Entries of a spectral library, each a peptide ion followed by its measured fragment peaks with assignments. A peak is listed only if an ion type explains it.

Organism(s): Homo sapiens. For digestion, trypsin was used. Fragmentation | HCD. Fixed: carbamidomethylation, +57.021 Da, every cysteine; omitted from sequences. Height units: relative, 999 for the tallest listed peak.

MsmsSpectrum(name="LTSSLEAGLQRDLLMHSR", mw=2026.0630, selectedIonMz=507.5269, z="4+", mz=[175.121, 187.146, 215.141, 243.136, 399.212, 503.270, 530.255, 578.313, 663.365, 690.378, 698.882, 754.400, 754.892, 763.405, 819.946, 820.451, 863.464], int=[72, 266, 111, 48, 54, 70, 73, 68, 586, 89, 999, 207, 78, 744, 101, 190, 421], assignment=["y1", "a2", "b2", "int(LE)", "y3", "parent-NH3++++", "y4", "y9++", "y11++", "y12-NH3++", "y12++", "y13-H2O++", "y13-NH3++", "y13++", "y14++", "y14++ M+1", "y15++"])
Confidence: confident, 99%